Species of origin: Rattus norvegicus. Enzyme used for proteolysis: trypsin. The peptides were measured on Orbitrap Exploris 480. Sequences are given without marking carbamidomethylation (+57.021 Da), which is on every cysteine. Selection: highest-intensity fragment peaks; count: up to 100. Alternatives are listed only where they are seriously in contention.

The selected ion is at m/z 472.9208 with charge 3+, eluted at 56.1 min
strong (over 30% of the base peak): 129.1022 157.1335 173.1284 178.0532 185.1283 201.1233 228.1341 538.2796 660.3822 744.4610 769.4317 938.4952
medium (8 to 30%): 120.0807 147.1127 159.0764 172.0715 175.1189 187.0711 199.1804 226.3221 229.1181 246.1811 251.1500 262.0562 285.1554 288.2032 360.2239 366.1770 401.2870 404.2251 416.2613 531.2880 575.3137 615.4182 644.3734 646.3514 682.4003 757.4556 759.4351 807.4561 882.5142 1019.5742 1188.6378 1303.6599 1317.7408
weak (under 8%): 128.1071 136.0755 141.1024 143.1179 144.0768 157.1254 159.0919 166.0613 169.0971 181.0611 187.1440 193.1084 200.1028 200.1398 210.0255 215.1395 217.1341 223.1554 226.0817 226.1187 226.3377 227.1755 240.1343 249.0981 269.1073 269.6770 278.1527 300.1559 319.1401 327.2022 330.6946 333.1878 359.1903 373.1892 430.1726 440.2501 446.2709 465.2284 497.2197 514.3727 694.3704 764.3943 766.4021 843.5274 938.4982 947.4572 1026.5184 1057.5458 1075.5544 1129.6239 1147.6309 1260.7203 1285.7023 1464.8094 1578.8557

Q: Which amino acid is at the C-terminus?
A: Lysine, K.

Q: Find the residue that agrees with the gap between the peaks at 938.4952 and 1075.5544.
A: The residue matching the gap of 137.0592 is histidine (H), residue mass 137.0589.

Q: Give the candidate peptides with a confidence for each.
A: IDLHMIRPYMK
Match probability: 0.99

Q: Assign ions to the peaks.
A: 129.10 y(1)-H2O, 136.08 imm(Y), 147.11 y(1), 201.12 a(2), 229.12 b(2), 240.13 b(4)++, 278.15 y(2), 359.19 y(8)+++, 440.25 b(7)++, 694.37 y(5), 807.46 y(6), 938.50 y(7), 1075.55 y(8), 1188.64 y(9), 1303.66 y(10)
Likely also present: IAQNFGLQHLSSGHLLR, charge 4, m/z 473.51; its peaks: 175.12 y(1), 185.13 b(2), 288.20 y(2), 401.29 y(3), 682.40 y(6), 769.43 y(7), 882.51 y(8), 1019.57 y(9), 1147.63 y(10), 1260.72 y(11), 1317.74 y(12), 1464.81 y(13), 1578.86 y(14)